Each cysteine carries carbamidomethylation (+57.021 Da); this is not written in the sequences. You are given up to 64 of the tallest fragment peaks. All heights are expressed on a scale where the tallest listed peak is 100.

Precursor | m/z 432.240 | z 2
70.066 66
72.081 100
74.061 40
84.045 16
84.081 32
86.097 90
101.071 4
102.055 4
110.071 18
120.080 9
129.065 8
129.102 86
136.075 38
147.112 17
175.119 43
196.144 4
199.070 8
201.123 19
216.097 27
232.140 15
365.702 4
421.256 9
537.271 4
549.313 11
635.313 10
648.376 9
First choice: TNVQFVR
Match confidence: fairly high
Mods: none
Monoisotopic mass: 862.4661 Da
Explained intensity: 40%
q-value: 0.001
Protein's organism: Pseudomonas putida
Labelled peaks:
ion	m/z
y1	175.119
y3	421.256
y4	549.313
y5	648.376
b2	216.097
b2-17	199.070
a1	74.061
imm V	72.081
imm Q-17	84.045
imm Q	101.071
imm F	120.080

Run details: Taxon: Pseudomonas putida KT2440. Sample conditions: strain: PaW85 (KT2440 isogenic); material: whole cells; genotype: wild type; medium: M9 glucose + casamino acids; time: mid-log phase. Proteins were proteolysed with trypsin. Spectrometer: LTQ Orbitrap XL.